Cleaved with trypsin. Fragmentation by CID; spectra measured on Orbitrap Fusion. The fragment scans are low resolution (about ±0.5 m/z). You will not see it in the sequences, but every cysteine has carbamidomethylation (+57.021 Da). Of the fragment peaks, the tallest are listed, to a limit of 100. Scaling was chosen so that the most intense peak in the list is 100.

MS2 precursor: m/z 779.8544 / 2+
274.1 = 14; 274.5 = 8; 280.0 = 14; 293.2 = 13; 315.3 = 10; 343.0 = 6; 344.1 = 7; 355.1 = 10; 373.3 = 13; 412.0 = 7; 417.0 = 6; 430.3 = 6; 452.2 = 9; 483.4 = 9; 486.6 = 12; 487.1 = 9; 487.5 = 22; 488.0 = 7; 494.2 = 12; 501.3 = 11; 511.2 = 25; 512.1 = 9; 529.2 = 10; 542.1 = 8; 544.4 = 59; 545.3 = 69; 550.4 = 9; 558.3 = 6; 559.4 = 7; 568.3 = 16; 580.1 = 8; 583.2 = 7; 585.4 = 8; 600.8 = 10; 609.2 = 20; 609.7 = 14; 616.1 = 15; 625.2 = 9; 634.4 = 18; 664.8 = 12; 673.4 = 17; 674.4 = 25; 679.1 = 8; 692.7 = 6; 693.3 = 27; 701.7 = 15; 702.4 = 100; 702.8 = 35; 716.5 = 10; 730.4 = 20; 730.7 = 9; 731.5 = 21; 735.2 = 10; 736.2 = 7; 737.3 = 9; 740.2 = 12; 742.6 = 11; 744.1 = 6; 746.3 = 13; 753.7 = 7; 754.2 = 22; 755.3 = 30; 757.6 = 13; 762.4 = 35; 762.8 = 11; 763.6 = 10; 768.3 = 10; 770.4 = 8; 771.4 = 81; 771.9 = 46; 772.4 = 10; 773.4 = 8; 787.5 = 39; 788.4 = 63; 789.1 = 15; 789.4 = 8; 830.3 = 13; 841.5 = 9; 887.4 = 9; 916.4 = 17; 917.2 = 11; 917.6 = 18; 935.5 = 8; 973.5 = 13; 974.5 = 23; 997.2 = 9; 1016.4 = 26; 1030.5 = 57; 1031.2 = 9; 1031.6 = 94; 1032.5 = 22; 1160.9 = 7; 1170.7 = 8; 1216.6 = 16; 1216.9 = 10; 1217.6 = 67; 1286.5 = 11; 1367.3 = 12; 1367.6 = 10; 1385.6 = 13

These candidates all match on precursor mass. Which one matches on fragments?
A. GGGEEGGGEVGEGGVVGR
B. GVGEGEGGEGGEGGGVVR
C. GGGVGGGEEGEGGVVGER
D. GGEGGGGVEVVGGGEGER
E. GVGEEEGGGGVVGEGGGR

(B)

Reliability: 99%
Explained peaks:
- 274.1: y2
- 373.3: y3
- 430.3: y4
- 544.4: y6
- 730.4: y8
- 787.5: y9
- 916.4: y10
- 973.5: y11
- 1030.5: y12
- 1216.6: y14
- 343.0: b4
- 529.2: b6
- 770.4: y9-NH3
- 1385.6: y16-NH3
- 511.2: b6-H2O
- 568.3: b7-H2O
- 625.2: b8-H2O
- 501.3: a6
- 558.3: a7
- 673.4: y7 or y15^2
- 512.1: b6-H2O 13C